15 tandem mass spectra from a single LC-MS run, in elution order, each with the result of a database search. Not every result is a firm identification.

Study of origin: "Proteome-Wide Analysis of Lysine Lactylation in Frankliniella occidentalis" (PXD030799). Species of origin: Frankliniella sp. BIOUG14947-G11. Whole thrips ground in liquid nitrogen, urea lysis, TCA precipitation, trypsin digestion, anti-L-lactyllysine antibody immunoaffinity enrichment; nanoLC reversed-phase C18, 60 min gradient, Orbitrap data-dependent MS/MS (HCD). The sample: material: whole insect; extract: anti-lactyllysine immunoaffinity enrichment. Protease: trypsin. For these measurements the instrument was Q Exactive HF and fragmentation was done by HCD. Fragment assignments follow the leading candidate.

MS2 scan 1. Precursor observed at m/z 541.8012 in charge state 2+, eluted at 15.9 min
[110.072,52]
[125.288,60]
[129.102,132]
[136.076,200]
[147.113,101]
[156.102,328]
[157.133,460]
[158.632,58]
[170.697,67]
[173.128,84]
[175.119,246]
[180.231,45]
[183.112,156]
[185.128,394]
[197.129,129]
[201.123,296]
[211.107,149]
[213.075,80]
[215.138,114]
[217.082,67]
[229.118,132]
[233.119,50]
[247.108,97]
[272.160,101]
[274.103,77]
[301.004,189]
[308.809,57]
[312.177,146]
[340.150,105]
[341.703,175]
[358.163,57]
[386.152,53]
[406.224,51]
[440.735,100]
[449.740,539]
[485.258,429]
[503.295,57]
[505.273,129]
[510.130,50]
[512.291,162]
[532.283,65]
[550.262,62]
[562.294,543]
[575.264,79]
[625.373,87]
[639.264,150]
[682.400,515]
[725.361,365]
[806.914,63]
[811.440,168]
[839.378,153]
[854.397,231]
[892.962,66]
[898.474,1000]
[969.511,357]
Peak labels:
ion	m/z
y1 +R	175.12
y2 +H	312.18
y3 +K[Lactyl]	512.29
y4 +L	625.37
y5 +G	682.40
y5 2+	341.70
y6 +E	811.44
y6 2+	406.22
y7 +S	898.47
y7 2+	449.74
y8 +A	969.51
y8 2+	485.26
b2 +IA	185.13
b3 +S	272.16
y7-H2O 2+	440.74
a2	157.13
int(SE)	217.08
int(SEG)	274.10
imm. H	110.07
Best candidate: IASEGLK[Lactyl]HR
ID confidence: high, 90%
Modified residues: lactylation on K7 | Elemental formula: C46H79N15O15 | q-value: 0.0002 | Order not shown by the fragments: none

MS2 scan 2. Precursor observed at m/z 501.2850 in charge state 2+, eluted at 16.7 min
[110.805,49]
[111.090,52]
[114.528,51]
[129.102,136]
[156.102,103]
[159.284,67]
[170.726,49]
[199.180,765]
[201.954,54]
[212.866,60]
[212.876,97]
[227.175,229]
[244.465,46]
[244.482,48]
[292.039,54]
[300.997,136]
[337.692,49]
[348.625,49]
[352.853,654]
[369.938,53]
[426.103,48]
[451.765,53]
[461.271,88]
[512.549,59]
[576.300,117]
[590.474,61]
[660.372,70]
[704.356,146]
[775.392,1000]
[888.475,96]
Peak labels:
ion	m/z
y3 +K[Lactyl]NK	461.27
y4 +D	576.30
y5 +Q	704.36
y6 +A	775.39
y7 +I	888.48
b2 +LI	227.18
y1-H2O	129.10
a2	199.18
Best candidate: LIAQDK[Lactyl]NK
ID confidence: high, 90%
Modified residues: lactylation on K6 | Elemental formula: C43H76N12O15 | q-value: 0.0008 | Order not shown by the fragments: K6-K8

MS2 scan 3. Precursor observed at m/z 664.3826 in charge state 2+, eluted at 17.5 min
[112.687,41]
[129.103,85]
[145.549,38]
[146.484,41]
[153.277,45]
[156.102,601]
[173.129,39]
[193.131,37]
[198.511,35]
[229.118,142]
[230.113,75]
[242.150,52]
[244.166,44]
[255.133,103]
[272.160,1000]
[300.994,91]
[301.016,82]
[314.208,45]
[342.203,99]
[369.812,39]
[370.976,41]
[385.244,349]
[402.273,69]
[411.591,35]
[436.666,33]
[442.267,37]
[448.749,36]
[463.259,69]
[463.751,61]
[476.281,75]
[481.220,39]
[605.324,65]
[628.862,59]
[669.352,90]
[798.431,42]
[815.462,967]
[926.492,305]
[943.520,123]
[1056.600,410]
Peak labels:
ion	m/z
y4	476.28
y5 +E	605.32
y7 +PI	815.46
y8 +Q	943.52
y9 +L	1056.60
y10 2+ +K[Lactyl]	628.86
b2 +AK[Lactyl]	272.16
b3 +L	385.24
y1-H2O	129.10
y7-NH3	798.43
y8-NH3	926.49
y8-H2O 2+	463.26
y8-NH3 2+	463.75
b2-NH3	255.13
a2	244.17
int(LQ)	242.15
int(K[Lactyl]L)	314.21
int(K[Lactyl]LQ)	442.27
int(PIESNK)	669.35
Best candidate: AK[Lactyl]LQPIESNKK
ID confidence: moderate, 75%
Other possibilities: something unlisted (very low, 25%)

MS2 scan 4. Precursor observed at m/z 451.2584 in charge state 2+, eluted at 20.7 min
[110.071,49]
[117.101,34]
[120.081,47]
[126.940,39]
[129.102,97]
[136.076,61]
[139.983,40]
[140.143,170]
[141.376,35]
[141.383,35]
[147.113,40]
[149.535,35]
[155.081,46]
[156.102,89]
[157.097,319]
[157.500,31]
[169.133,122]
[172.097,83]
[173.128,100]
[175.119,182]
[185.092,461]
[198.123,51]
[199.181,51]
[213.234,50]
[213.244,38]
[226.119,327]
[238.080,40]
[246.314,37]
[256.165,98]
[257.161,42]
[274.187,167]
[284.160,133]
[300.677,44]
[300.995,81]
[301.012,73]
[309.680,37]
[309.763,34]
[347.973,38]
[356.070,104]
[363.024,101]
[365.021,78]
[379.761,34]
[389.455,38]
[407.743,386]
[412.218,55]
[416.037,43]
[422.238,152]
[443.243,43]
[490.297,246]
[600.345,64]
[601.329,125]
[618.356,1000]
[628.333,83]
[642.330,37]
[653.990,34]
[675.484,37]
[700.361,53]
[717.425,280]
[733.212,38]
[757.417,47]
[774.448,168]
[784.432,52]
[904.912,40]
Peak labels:
ion	m/z
y1 +K	147.11
y4 +K[Lactyl]DR	618.36
y4 2+	309.68
y5 +V	717.43
y6 2+ +P	407.74
b2 +SP	185.09
b3 +V	284.16
y1-H2O	129.10
y4-H2O	600.35
y4-NH3	601.33
y4-H2O 2+	300.68
a2	157.10
a3	256.17
Best candidate: SPVK[Lactyl]DRK
ID confidence: moderate, 70%
Other possibilities: SPVKDRK[Lactyl] (very low, 10%); something unlisted (very low, 20%)
Positional isomers that this scan does not fully resolve.

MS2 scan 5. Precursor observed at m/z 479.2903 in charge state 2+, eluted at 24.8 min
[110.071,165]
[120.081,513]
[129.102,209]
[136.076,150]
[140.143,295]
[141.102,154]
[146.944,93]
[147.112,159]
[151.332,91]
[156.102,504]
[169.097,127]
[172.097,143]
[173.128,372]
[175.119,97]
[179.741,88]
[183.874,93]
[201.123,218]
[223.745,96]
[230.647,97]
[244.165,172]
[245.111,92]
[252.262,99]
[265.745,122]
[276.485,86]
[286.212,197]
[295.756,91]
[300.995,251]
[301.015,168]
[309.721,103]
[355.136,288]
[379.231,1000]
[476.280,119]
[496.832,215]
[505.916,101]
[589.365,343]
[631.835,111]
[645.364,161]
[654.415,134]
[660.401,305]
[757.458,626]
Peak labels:
ion	m/z
y1 +R	175.12
y3 +K[Lactyl]T	476.28
y4 +L	589.37
y5 +A	660.40
y6 +P	757.46
y6 2+	379.23
b2 +VT	201.12
a2	173.13
Best candidate: VTPALK[Lactyl]TR
ID confidence: high, 90%
Modified residues: lactylation on K6 | Elemental formula: C42H76N12O13 | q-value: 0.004 | Order not shown by the fragments: V1-T2, K6-T7

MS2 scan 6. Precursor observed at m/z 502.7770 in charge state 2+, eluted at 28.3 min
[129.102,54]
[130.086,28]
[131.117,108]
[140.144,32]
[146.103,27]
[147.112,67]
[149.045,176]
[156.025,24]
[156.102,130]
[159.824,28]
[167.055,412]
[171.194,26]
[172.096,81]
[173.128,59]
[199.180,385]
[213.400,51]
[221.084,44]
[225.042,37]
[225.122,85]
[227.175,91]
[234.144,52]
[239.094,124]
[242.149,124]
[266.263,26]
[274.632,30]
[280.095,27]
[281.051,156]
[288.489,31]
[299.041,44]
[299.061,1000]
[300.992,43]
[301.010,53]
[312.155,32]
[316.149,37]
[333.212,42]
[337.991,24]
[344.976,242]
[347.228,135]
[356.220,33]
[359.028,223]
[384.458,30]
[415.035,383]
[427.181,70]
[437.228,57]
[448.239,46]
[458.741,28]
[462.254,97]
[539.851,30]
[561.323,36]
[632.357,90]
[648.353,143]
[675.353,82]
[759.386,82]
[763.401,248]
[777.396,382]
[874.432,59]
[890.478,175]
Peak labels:
ion	m/z
y1 +K	147.11
y2 +K[Lactyl]	347.23
y3 +D	462.25
y4 +V	561.32
y5 +A	632.36
y6 +M	763.40
b2 +IQ	242.15
y1-H2O	129.10
y1-NH3	130.09
y7-NH3	874.43
y7-H2O 2+	437.23
b2-NH3	225.12
Best candidate: IQMAVDK[Lactyl]K
ID confidence: high, 90%
Modified residues: lactylation on K7 | Elemental formula: C43H77N11O14S | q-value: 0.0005 | Order not shown by the fragments: I1-Q2

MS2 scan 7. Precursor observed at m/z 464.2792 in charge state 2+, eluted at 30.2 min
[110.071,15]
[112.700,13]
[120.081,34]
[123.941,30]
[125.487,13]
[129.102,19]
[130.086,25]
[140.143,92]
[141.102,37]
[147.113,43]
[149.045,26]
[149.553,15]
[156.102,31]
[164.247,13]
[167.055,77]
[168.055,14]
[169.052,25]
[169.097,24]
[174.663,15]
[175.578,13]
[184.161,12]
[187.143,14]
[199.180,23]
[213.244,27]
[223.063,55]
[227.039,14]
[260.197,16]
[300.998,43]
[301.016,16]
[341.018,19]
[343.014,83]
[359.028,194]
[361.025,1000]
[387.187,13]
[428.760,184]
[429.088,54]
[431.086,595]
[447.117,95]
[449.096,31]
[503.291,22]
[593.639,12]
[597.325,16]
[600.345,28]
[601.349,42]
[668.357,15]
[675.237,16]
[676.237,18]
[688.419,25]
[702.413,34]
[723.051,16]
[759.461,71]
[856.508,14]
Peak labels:
ion	m/z
y1 +K	147.11
y2 +I	260.20
y5 +K[Lactyl]DL	688.42
y6 +A	759.46
y7 +P	856.51
y7 2+	428.76
b2 +AP	169.10
b6	668.36
y1-H2O	129.10
y1-NH3	130.09
a2	141.10
Best candidate: APAK[Lactyl]DLIK
ID confidence: low, 40%
Other possibilities: something unlisted (low, 60%)

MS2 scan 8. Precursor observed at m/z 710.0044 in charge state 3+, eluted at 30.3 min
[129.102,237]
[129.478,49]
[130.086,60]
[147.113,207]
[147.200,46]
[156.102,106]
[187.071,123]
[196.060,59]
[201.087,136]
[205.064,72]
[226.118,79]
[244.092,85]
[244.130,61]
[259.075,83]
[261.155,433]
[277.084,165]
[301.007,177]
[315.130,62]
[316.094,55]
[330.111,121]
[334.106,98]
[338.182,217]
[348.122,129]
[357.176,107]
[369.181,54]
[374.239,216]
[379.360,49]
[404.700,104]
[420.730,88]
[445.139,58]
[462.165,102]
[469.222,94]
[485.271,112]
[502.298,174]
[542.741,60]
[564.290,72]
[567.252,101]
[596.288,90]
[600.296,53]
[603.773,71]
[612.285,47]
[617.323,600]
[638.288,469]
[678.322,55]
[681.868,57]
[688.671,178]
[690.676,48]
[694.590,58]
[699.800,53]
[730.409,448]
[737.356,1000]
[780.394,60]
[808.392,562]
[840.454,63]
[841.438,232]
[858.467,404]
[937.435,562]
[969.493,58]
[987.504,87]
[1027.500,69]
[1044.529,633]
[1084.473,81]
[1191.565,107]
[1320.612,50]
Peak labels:
ion	m/z
y1 +K	147.11
y2 +N	261.16
y3 +L	374.24
y4 +Q	502.30
y5 +D	617.32
y6 +I	730.41
y7 +Q	858.47
y8 +E	987.50
y9 +G	1044.53
y10 +M[Oxidation]	1191.57
y10 2+	596.29
y11 +E	1320.61
b2 +K[Lactyl]H	338.18
b4 +ND	567.25
b5 +A	638.29
b6 +V	737.36
b6 2+	369.18
b7 +A	808.39
b7 2+	404.70
b8 +E	937.44
b8 2+	469.22
b9 +M[Oxidation]	1084.47
b9 2+	542.74
b12 2+ +GEQ	699.80
y1-H2O	129.10
y1-NH3	130.09
y2-NH3	244.13
y4-NH3	485.27
y5-NH3	600.30
y7-H2O	840.45
y7-NH3	841.44
y7-H2O 2+	420.73
y8-H2O	969.49
y9-NH3	1027.50
y10-CH4SO 2+	564.29
a7	780.39
p-CH4SO 3+	688.67
int(DA)	187.07
int(AE)	201.09
int(M[Oxidation]G)	205.06
int(DQ)	244.09
int(EM[Oxidation]-H2O)	259.08
int(EM[Oxidation])	277.08
int(GEQ)	315.13
int(EM[Oxidation]G-H2O)	316.09
int(AEM[Oxidation]-H2O)	330.11
int(EM[Oxidation]G)	334.11
int(AEM[Oxidation])	348.12
int(QID)	357.18
int(M[Oxidation]GEQ)	462.17
Best candidate: K[Lactyl]HNDAVAEM[Oxidation]GEQIDQLNK
ID confidence: high, 90%
Modified residues: lactylation on K1 and oxidation on M9 | Elemental formula: C87H142N26O34S | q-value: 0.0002 | Order not shown by the fragments: K1-H2, N3-D4

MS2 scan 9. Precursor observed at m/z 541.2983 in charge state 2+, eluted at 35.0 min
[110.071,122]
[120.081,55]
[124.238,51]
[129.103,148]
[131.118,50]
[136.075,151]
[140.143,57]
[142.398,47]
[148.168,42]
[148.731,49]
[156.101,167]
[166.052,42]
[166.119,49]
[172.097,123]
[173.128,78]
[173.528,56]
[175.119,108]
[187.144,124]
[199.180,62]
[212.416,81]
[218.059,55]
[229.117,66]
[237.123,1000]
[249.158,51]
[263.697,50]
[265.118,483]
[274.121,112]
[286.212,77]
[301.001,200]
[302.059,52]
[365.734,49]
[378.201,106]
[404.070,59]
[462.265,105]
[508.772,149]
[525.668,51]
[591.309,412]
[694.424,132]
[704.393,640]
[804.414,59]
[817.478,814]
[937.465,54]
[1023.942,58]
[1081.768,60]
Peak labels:
ion	m/z
y1 +R	175.12
y3 +K[Lactyl]S	462.27
y4 +E	591.31
y5 +L	704.39
y6 +L	817.48
b2 +TY	265.12
b3 +L	378.20
a2	237.12
imm. Y	136.08
Best candidate: TYLLEK[Lactyl]SR
ID confidence: high, 90%
Modified residues: lactylation on K6 | Elemental formula: C48H80N12O16 | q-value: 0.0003 | Order not shown by the fragments: T1-Y2, K6-S7

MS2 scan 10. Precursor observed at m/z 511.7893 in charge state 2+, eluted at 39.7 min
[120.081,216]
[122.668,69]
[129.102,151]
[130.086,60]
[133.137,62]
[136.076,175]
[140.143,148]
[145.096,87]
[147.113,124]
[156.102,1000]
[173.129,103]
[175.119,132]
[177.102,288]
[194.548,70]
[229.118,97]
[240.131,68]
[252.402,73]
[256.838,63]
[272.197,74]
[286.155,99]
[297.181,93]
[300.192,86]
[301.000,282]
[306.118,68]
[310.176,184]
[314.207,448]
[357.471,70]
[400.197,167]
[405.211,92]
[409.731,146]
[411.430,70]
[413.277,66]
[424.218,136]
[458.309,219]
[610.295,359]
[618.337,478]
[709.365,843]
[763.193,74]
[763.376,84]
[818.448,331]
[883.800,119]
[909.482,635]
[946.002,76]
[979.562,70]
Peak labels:
ion	m/z
y1 +K	147.11
y2 +Y	310.18
y3 +N	424.22
y4 +W	610.30
y5 +V	709.37
y6 +K[Lactyl]	909.48
b2 +IK[Lactyl]	314.21
b3 +V	413.28
y1-H2O	129.10
y1-NH3	130.09
b2-NH3	297.18
int(VWN)	400.20
imm. Y	136.08
Best candidate: IK[Lactyl]VWNYK
ID confidence: high, 90%
Modified residues: lactylation on K2 | Elemental formula: C50H75N11O12 | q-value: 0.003 | Order not shown by the fragments: none

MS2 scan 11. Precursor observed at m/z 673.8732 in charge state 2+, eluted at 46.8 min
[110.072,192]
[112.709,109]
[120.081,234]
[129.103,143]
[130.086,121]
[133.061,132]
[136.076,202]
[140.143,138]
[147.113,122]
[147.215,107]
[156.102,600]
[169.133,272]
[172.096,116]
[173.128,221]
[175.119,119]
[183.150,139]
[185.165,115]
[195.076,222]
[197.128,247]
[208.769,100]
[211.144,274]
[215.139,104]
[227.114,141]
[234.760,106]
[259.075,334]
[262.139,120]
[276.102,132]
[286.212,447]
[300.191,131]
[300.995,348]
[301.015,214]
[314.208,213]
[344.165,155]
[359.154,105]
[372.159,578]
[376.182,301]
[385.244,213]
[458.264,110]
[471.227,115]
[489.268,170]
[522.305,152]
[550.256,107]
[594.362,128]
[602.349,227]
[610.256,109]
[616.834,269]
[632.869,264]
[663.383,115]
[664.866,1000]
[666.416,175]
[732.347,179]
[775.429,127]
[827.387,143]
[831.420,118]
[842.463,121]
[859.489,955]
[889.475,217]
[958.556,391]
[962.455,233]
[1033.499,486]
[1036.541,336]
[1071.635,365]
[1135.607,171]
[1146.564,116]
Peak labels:
ion	m/z
y1 +K	147.11
y2 +D	262.14
y3 +N	376.18
y4 +L	489.27
y5 +L	602.35
y7 +GK[Lactyl]	859.49
y8 +V	958.56
y9 +L	1071.64
b2 +QM[Oxidation]	276.10
y1-H2O	129.10
y1-NH3	130.09
y3-NH3	359.15
y7-NH3	842.46
b2-NH3	259.08
b3-NH3	372.16
b4-NH3	471.23
p-H2O 2+	664.87
Best candidate: QM[Oxidation]LVGK[Lactyl]LLNDK
ID confidence: high, 90%
Modified residues: oxidation on M2 and lactylation on K6 | Elemental formula: C58H103N15O19S | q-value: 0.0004 | Order not shown by the fragments: Q1-M2, G5-K6

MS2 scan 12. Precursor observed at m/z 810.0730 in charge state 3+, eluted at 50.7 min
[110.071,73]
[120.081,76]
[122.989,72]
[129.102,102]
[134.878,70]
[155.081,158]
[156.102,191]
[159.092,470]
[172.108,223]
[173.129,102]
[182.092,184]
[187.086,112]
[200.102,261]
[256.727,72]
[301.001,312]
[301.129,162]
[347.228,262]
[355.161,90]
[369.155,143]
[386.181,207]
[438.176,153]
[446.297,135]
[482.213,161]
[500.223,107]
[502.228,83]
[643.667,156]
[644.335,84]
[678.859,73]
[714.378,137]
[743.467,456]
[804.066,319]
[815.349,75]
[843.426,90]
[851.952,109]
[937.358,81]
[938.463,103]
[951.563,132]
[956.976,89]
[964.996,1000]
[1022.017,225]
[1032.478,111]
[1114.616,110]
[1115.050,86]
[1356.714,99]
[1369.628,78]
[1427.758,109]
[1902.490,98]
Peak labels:
ion	m/z
y2 +K[Lactyl]K	347.23
y3 +V	446.30
y6 +PTV	743.47
y8 +AH	951.56
y9 +Y	1114.62
y11 +NQ	1356.71
y11 2+	678.86
y12 +A	1427.76
y12 2+	714.38
y14 2+ +QF	851.95
y16 2+ +PE	965.00
y17 2+ +N	1022.02
y18 2+ +W	1115.05
b2 +QA	200.10
b3 +W	386.18
b4 +N	500.22
y1-H2O	129.10
y14-NH3 2+	843.43
b2-H2O	182.09
b3-NH3	369.16
b4-H2O	482.21
b18-H2O 2+	1032.48
a2	172.11
p-H2O 3+	804.07
int(WN)	301.13
int(PEQ)	355.16
int(PEQF)	502.23
imm. H	110.07
imm. F	120.08
imm. W	159.09
Best candidate: QAWNPEQFANQYAHPTVVK[Lactyl]K
ID confidence: high, 90%
Modified residues: lactylation on K19 | Elemental formula: C111H162N30O32 | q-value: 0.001 | Cleavage: one end was not made by the enzyme | Order not shown by the fragments: Q1-A2, P5-E6, Q7-F8, N10-Q11, A13-H14, P15-V17, K19-K20

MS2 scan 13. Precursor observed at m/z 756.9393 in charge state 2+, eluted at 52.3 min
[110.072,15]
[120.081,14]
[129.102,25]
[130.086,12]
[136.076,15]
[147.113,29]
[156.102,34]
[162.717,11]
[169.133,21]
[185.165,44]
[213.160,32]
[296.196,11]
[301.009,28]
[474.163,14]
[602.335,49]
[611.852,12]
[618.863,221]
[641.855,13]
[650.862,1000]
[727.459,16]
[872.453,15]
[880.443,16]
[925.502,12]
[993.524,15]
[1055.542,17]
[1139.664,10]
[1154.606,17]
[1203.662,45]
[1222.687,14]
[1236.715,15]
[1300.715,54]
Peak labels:
ion	m/z
y1 +K	147.11
y7	880.44
y8 +L	993.52
y10 +PI	1203.66
y10 2+	602.34
y11 +P	1300.72
y11 2+	650.86
b2 +IV	213.16
y1-H2O	129.10
y1-NH3	130.09
y10-CH4SO	1139.66
y11-CH4SO	1236.72
y11-CH4SO 2+	618.86
y11-H2O 2+	641.86
a2	185.17
Best candidate: IVPPILM[Oxidation]ETGK[Lactyl]VK
ID confidence: very low, 35%
Other possibilities: something unlisted (moderate, 65%)

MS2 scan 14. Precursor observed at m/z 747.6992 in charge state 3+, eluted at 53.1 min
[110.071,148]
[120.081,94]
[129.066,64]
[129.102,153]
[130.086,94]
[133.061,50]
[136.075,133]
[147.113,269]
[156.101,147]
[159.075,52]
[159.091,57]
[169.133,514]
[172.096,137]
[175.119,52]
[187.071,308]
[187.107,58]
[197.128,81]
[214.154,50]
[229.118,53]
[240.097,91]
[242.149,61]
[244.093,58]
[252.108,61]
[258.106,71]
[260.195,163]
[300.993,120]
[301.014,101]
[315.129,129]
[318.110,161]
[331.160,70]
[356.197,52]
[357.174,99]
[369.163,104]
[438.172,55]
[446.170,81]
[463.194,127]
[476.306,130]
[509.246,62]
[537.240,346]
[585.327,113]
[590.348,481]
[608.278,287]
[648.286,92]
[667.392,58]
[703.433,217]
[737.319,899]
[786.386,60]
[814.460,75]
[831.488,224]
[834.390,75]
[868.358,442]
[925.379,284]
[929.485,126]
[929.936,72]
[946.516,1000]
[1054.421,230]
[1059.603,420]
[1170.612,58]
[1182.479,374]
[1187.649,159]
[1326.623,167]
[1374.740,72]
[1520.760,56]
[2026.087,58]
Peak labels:
ion	m/z
y1 +K	147.11
y2 +L	260.20
b2 +HN	252.11
b4 +DA	438.17
b5 +V	537.24
b6 +A	608.28
b7 +E	737.32
b7 2+	369.16
b8 +M	868.36
b9 +G	925.38
b9 2+	463.19
b10 +E	1054.42
b11 +Q	1182.48
b12 2+ +I	648.29
y1-H2O	129.10
y1-NH3	130.09
y9-NH3 2+	585.33
a5	509.25
int(AVA)	242.15
int(GEQ)	315.13
int(EMG)	318.11
int(QID)	357.17
int(MGEQ)	446.17
imm. H	110.07
Best candidate: HNDAVAEMGEQIDQLN[Deamidated]K[hydroxyisobutyryl]LK via the M+1 peak
ID confidence: moderate, 70%
Other possibilities: HNDAVAEMGEQIDQ[Deamidated]LNK[hydroxyisobutyryl]LK via the M+1 peak (very low, 20%)

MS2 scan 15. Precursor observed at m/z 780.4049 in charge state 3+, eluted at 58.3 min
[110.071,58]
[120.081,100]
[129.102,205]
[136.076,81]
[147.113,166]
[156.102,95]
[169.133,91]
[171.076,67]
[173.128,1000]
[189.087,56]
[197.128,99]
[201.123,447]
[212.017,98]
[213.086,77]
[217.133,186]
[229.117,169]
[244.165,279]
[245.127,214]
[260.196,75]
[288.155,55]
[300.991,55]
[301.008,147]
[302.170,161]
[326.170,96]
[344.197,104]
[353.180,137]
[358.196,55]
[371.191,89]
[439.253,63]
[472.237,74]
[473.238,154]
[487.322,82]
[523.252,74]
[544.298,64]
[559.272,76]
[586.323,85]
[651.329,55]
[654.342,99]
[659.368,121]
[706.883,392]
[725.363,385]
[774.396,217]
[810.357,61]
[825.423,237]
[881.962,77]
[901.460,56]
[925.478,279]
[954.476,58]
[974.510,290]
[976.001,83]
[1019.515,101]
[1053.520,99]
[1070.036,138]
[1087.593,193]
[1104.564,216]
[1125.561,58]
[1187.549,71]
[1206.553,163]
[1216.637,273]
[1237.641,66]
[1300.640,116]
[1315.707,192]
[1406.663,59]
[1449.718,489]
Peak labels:
ion	m/z
y1 +K	147.11
y2 +P	244.17
y8	1053.52
y10 +LA	1237.64
y12 +PD	1449.72
y12 2+	725.36
y14 2+ +SL	825.42
y15 2+ +L	881.96
y16 2+ +S	925.48
y17 2+ +T	976.00
y18 2+ +S	1019.52
y19 2+ +T	1070.04
b2 +SI	201.12
b3 +T	302.17
y1-H2O	129.10
b4-H2O	371.19
b5-H2O	472.24
b6-H2O	559.27
a2	173.13
p-H2O 3+	774.40
int(TS-H2O)	171.08
int(TS)	189.09
int(PD)	213.09
int(DL)	229.12
int(SLS)	288.16
int(LPD)	326.17
int(LPDL)	439.25
imm. H	110.07
Best candidate: SITSTSLSLPDLAEDK[Lactyl]DHIPK
ID confidence: high, 85%
Other possibilities: something unlisted (very low, 15%)
Modified residues: lactylation on K16 | Elemental formula: C101H167N25O38 | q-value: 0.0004 | Order not shown by the fragments: S1-I2, S8-L9, P10-D11, L12-A13, E14-I19